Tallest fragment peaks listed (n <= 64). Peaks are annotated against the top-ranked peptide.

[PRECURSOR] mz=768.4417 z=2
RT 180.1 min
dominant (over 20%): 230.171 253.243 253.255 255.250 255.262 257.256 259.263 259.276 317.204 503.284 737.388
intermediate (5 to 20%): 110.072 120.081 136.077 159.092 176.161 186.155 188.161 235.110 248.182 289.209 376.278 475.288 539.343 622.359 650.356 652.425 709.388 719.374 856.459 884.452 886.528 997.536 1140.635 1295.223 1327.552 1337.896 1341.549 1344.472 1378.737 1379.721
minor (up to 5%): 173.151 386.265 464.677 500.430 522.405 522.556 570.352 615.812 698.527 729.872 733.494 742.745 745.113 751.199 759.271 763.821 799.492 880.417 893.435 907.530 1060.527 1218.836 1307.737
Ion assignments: 120.08 [imm(F)] | 136.08 [imm(Y)] | 159.09 [imm(W)] | 230.17 [whole tag] | 289.21 [a1] | 317.20 [b1] | 376.28 [y1] | 475.29 [a2] | 503.28 [b2] | 539.34 [y2] | 622.36 [a3] | 650.36 [b3] | 652.43 [y3] | 709.39 [a4] | 719.37 [b4-H2O] | 737.39 [b4] | 799.49 [y4] | 856.46 [a5] | 884.45 [b5] | 886.53 [y5] | 997.54 [b6]
Candidates, best first:
  [TMT6plex]-SWFSFLYK[TMT6plex] (99%)
Mods: a TMT 6/10/11-plex tag on the N-terminus and a TMT 6/10/11-plex tag on K8 | Mass error: +6.4 ppm | From protein: Acylglycerol kinase, mitochondrial (MGAL_10B019338, A0A8B6CZR9) | Location: 332-339 | Organism: Mytilus galloprovincialis

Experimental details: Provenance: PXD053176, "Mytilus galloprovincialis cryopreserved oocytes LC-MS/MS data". Material from Mytilus galloprovincialis was analysed. The sample: material: oocytes; multiplexed conditions: seawater control, DMSO 1.5 M, ethylene glycol 1.5 M, each cryoprotectant with flash freezing or monitored slow freezing; fraction: 8. The protein sample was treated with trypsin for digestion. The mass spectrometer used for acquisition was LTQ Orbitrap Elite.